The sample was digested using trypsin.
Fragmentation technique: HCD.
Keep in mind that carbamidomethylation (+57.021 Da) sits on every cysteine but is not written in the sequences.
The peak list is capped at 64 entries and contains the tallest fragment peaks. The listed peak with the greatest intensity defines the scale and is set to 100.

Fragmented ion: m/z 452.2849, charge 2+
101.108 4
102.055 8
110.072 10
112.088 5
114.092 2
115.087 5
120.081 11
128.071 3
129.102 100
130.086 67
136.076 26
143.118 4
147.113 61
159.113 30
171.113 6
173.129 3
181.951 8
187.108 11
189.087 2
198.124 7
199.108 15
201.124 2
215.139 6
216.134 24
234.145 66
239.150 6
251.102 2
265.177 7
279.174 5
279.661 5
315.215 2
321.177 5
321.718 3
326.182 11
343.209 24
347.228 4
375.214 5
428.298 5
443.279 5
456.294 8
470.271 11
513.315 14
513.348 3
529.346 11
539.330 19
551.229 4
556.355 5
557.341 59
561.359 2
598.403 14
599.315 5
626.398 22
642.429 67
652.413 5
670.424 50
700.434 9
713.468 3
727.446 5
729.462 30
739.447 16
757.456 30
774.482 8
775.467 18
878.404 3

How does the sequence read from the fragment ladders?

The precursor ion (m/z 452.2849, charge 2+) has a neutral mass of 902.555 Da.

Start at 19.018 (water plus a proton) and follow the y series from the C-terminus:
y1 147.113: +128.095 = K
y2 234.145: +87.032 = S
y3 347.228: +113.083 = L/I
y5 561.359: +214.131 = a gap that fits L/I + T (order open)
Gap between the last y ion and the whole peptide (MH+): 342.20 = an unassigned stretch

b ladder (N-terminus first), start = proton (1.007):
b2 187.108: +186.101 = a gap that fits S + V (order open)
b3 343.209: +156.101 = R
b4 456.294: +113.085 = L/I
b5 557.341: +101.047 = T
b6 670.424: +113.083 = L/I
b7 757.456: +87.032 = S
(MH+ - H2O) less the final b ion: 128.10 = K

Result: <186.101>RLTLSK, incomplete where a mass is shown. Read L as L or I.

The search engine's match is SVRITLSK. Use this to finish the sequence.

- SV: calculated 186.100, observed 186.101
Its calculated mass is 902.555 Da, and the precursor gives 902.555.

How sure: firm
Ions assigned:
* 101.108 = K immonium
* 112.088 = R-17 immonium
* 129.102 = y1-18
* 130.086 = y1-17
* 147.113 = y1
* 159.113 = a2
* 173.129 = internal LS-28
* 187.108 = b2
* 201.124 = internal LS
* 215.139 = internal IT
* 216.134 = y2-18
* 234.145 = y2
* 279.174 = b5^2+
* 315.215 = a3
* 326.182 = b3-17
* 343.209 = b3
* 347.228 = y3
* 428.298 = a4
* 443.279 = precursor-18^2+
* 456.294 = b4
* 529.346 = a5
* 539.330 = b5-18
* 557.341 = b5
* 561.359 = y5
* 642.429 = a6
* 652.413 = b6-18
* 670.424 = b6
* 700.434 = y6-17
* 729.462 = a7
* 739.447 = b7-18
* 757.456 = b7